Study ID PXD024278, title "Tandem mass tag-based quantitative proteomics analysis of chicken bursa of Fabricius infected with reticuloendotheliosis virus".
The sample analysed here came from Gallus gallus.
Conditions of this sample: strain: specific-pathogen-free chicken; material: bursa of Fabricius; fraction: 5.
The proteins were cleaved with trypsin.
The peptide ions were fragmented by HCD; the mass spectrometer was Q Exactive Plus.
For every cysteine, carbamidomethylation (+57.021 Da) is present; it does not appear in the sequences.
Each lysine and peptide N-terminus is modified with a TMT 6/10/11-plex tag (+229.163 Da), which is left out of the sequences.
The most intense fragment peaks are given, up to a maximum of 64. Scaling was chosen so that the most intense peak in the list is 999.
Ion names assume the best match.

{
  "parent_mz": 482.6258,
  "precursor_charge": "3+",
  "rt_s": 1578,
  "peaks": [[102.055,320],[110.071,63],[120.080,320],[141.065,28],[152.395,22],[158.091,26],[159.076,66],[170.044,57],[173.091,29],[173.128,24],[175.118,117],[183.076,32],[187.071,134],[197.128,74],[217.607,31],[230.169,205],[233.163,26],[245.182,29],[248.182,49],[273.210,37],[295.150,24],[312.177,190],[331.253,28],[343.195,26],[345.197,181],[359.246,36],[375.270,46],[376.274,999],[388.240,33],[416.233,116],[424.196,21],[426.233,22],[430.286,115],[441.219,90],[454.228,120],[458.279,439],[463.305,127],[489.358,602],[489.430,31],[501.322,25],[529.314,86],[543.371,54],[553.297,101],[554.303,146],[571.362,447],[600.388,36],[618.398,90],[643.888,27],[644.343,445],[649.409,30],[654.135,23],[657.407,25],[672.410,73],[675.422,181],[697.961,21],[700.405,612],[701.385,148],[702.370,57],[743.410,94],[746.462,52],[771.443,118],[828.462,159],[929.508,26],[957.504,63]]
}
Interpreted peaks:
  376.274 y1
  700.405 b4
  489.358 y2
  571.362 b3
  458.279 b2
  102.055 imm. E
  230.169 whole tag
  675.422 y4
  345.197 b1
  828.462 b6
  187.071 int GE
  771.443 b5
  430.286 a2
  618.398 y3
  672.410 a4
  159.076 int GE-CO
  957.504 b7
  543.371 a3
  746.462 y5
  359.246 y1-NH3
  600.388 y3-H2O
  245.182 y2++
  929.508 a7
  657.407 y4-H2O
Leading candidate: DLLEAGELK (firm, 99%)
Calculated monoisotopic mass: 1444.8543 Da | Backbone bonds with an ion: 8 of 8 | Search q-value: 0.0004 | Neutral mass: 1444.856 Da
Looks chimeric with: DALDVFIEHR/3 at m/z 481.93, with y1 175.118, y2 312.177, b2 416.233, y3 441.219, b3 529.314, y4 554.303, b4 644.343, b5 743.410